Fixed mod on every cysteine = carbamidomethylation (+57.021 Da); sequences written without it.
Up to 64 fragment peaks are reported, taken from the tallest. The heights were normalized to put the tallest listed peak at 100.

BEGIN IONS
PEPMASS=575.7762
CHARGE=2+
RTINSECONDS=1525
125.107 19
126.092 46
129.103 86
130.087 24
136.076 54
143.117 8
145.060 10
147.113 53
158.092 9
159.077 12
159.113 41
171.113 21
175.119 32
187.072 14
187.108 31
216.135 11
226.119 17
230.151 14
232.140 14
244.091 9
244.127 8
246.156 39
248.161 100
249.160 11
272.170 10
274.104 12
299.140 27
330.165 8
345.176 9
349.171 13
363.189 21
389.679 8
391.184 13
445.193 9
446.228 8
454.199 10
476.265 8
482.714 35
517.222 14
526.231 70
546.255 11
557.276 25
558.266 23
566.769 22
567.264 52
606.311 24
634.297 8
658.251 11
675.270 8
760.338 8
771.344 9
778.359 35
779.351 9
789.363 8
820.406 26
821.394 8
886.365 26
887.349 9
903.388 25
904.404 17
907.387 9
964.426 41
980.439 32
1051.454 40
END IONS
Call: (+42.01)-KCNETLDTK
Estimated probability: 90%
Molecular formula: C46H79N13O19S | Monoisotopic mass: 1149.5336 Da | Bond coverage: 5 of 8 | Order not shown by the fragments: N3-L6
Annotation: {"y2": 248.16, "y1-H2O": 129.10, "y1": 147.11, "precursor-NH3++": 567.26, "y8": 980.44, "b7-NH3": 886.37, "y7": 820.41, "b7": 903.39, "y1-NH3": 130.09, "precursor-H2O++": 566.77, "y3": 363.19, "b1": 171.11, "y2-H2O": 230.15, "b5-NH3": 658.25, "y3-H2O": 345.18, "int. TLD": 330.17, "a1": 143.12}

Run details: Organism of origin: Bombyx mori. Proteolysis was carried out with trypsin. For these measurements the instrument was Orbitrap Exploris 480 and fragmentation was done by HCD.